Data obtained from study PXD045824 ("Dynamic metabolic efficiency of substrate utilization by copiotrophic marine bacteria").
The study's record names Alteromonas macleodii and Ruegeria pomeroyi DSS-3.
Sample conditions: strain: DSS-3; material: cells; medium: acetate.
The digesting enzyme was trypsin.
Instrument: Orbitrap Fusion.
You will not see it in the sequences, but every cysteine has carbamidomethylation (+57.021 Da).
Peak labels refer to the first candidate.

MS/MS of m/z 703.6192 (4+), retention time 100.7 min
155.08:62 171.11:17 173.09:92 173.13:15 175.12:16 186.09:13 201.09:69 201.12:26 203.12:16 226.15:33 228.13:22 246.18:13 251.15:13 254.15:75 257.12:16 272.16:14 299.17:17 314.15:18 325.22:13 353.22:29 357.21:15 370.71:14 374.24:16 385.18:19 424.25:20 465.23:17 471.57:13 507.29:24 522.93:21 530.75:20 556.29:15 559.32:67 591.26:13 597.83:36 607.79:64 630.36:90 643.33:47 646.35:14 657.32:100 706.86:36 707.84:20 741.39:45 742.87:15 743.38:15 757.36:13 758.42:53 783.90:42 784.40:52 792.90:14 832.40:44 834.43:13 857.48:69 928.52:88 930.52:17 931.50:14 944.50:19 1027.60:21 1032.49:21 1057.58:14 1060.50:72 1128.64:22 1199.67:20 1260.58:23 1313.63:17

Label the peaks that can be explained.
a2 at 173.09 | b2 at 201.09 | y2 at 246.18 | internal PGV at 254.15 | internal QAG at 257.12 | internal VAT at 272.16 | internal AVQ at 299.17 | internal GQQ at 314.15 | internal PGVV at 353.22 | y3-NH3 at 357.21 | y3 at 374.24 | internal QAGQ at 385.18 | internal PGVVA at 424.25 | y5 at 559.32 | internal PGNANH at 591.26 | y6 at 630.36 | y7-NH3 at 741.39 | b16++ at 757.36 | y7 at 758.42 | y8 at 857.48 | y9 at 928.52 | y10 at 1027.60 | b11 at 1032.49 | y11 at 1128.64 | y12 at 1199.67 | b13 at 1260.58

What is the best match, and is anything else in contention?
AEPGNANHLGAPMPGVVATVAVQAGQQVK, 0.99

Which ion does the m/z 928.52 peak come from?
Ion: y9. m/z: 928.52. Corresponds to the last 9 residues (AVQAGQQVK), charge 1+.

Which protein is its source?
Pyruvate carboxylase (pyc, Q5LU87, Ruegeria pomeroyi), residues 1071 to 1099.

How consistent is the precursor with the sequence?
The calculated value is m/z 703.6197, and the resulting error is -0.7 ppm.